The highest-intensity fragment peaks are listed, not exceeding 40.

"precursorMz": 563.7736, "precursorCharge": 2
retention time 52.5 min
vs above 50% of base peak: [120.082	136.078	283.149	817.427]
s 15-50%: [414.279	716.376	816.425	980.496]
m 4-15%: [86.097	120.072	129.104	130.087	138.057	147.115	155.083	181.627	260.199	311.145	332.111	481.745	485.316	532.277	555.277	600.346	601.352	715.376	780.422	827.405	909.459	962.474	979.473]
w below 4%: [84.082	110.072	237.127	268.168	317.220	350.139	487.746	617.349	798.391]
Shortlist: {"FYTDDAPGLK": "99%"}
Modified residues: none
Molecular formula: C52H75N11O17
Error: -1.4 ppm
Share of listed intensity explained: 68%
Cleavages seen: 8 of 9
Observed mass: 1125.533 Da
Fragment matches:
m/z 147.115: y1 +K
m/z 260.199: y2 +L
m/z 317.220: y3 +G
m/z 414.279: y4 +P
m/z 485.316: y5 +A
m/z 600.346: y6 +D
m/z 715.376: y7 +D
m/z 816.425: y8 +T
m/z 311.145: b2 +FY
m/z 129.104: y1-H2O
m/z 130.087: y1-NH3
m/z 962.474: y9-NH3
m/z 283.149: a2
m/z 555.277: prec-NH3²⁺
m/z 155.083: internal PG
m/z 268.168: internal PGL
m/z 84.082: imm. K-NH3
m/z 86.097: imm. L/I
m/z 120.082: imm. F
m/z 136.078: imm. Y

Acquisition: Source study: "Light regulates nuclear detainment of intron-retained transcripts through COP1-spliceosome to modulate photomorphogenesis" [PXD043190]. Sample: Arabidopsis thaliana. Recorded for this sample: genotype: DCS1 overexpression (YFP tag); treatment: immunoprecipitation bait DCS1 (YFP tag). Enzyme used for proteolysis: trypsin. The fragmentation method was HCD, and the measurements were made on Orbitrap Fusion.